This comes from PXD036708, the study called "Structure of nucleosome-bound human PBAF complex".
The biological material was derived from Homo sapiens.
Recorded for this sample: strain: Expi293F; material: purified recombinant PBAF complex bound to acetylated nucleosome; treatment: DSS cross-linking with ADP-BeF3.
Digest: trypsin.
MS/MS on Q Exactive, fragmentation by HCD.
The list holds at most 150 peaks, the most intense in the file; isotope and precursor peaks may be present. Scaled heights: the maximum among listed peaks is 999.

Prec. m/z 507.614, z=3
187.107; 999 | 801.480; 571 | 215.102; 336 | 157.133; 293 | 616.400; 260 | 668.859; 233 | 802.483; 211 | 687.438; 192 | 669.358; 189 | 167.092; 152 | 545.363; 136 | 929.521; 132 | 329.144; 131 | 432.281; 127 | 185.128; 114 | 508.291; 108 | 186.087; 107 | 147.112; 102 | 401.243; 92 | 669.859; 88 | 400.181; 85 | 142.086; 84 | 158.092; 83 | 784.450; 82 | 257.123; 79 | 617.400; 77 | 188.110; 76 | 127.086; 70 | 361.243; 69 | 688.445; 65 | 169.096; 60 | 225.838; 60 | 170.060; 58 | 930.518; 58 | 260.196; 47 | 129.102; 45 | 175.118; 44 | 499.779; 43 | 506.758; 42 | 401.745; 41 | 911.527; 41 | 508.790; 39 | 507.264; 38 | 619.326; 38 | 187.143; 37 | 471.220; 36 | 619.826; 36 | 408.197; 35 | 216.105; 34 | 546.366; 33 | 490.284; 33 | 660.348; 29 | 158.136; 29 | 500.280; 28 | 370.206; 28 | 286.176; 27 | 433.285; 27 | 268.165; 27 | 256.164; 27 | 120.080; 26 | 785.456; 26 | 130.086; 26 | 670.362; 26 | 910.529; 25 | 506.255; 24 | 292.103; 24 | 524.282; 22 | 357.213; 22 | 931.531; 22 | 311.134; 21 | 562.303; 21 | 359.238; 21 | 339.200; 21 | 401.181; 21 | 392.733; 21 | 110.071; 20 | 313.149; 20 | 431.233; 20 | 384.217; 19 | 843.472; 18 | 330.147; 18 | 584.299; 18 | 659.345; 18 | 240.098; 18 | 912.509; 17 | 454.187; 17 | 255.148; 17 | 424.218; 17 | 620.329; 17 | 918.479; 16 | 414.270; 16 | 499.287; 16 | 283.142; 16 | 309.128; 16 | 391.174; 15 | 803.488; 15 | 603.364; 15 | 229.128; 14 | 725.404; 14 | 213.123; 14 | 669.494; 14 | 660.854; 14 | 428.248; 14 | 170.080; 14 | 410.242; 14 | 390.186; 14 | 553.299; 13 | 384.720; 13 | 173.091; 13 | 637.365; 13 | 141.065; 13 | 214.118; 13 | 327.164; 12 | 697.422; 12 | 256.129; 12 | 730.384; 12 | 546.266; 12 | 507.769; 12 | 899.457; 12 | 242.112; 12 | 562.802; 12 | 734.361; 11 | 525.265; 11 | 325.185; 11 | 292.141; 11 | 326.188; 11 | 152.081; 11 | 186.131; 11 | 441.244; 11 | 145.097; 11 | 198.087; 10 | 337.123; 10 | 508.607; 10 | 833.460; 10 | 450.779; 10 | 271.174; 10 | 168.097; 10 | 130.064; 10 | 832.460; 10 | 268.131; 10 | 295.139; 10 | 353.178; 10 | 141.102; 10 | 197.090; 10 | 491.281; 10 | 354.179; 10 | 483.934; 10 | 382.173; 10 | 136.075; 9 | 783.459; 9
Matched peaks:
175.118  y(1)+
359.238  y(3)+
490.284  y(4)+
603.364  y(5)+
929.521  y(9)+
562.303  y(10)++
619.326  y(11)++
668.859  y(12)++
725.404  y(13)++
483.934  y(13)+++
185.128  b(2)+
918.479  b(9)+
158.092  y(1)-NH3+
271.174  y(2)-NH3+
553.299  y(10)-H2O++
660.348  y(12)-NH3++
157.133  a(2)+
110.071  H immonium
158.136  a(2)+ isotope
186.131  b(2)+ isotope
562.802  y(10)++ isotope
619.826  y(11)++ isotope
620.329  y(11)++ 2nd isotope
660.854  y(12)-NH3++ isotope
669.358  y(12)++ isotope
669.859  y(12)++ 2nd isotope
670.362  y(12)++ 3rd isotope
930.518  y(9)+ isotope
Match: AIVNH[Carbamidomethyl]PSAALMALR (probable)
Modified residues: carbamidomethylation on H5; Elemental formula: C66H113N21O18S; Share of listed intensity explained: 21%; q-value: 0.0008; Observed mass: 1519.820 Da